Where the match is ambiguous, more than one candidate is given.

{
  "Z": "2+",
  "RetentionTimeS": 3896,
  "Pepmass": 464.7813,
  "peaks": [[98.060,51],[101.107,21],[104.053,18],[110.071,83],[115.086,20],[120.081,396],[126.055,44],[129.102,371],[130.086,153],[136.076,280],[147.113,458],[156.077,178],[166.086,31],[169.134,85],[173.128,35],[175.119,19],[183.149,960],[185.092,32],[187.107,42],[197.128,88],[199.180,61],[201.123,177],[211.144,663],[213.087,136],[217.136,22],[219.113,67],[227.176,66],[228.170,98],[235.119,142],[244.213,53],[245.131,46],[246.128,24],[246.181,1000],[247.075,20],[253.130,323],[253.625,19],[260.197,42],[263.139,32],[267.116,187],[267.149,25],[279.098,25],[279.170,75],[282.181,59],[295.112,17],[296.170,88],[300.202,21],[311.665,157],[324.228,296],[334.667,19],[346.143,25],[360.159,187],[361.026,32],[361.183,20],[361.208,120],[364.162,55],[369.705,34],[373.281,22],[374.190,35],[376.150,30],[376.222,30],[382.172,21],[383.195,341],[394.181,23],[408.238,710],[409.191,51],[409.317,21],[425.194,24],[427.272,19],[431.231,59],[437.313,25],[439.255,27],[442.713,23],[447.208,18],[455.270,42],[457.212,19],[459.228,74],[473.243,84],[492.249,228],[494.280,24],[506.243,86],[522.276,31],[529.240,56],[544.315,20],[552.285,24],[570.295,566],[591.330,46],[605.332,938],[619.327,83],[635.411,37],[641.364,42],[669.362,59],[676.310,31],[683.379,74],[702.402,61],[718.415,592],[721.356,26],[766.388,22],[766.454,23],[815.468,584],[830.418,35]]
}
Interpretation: IPILMDVK [confident, 99%]
Modified residues: none
Formula: C43H77N9O11S
Calculated monoisotopic mass: 927.5463 Da
Explained intensity: 65%
Bond coverage: 7 of 7
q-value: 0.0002
Residues whose order the peaks leave open: none
Interpreted peaks: 147.113 y1 +K | 246.181 y2 +V | 361.208 y3 +D | 492.249 y4 +M | 605.332 y5 +L | 718.415 y6 +I | 815.468 y7 +P | 408.238 y7^2 | 211.144 b2 +IP | 324.228 b3 +I | 437.313 b4 +L | 683.379 b6 +MD | 129.102 y1-H2O | 130.086 y1-NH3 | 228.170 y2-H2O | 183.149 a2 | 409.317 a4 | 199.180 int IL-CO | 217.136 int LM-CO | 227.176 int IL | 245.131 int LM | 247.075 int MD | 346.143 int MDV | 360.159 int LMD | 455.270 int PILM | 459.228 int LMDV | 473.243 int ILMD | 570.295 int PILMD | 669.362 int PILMDV | 101.107 imm K | 104.053 imm M
Probable co-eluting peptide: YMVYLLK/2 at m/z 465.26, with 260.197 y2 | 295.112 b2 | 373.281 y3 | 394.181 b3 | 635.411 y5 | 766.454 y6

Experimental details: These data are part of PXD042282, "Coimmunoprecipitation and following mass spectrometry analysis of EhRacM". The material is from Entamoeba histolytica HM-1:IMSS. Experimental condition: strain: HM-1:IMSS; material: trophozoites; genotype: empty vector (pEhEx-HA mock); treatment: DSP crosslinking; medium: BIS medium; extract: anti-HA co-immunoprecipitation eluate. Digestion was done with trypsin. The instrument was Orbitrap Fusion Lumos.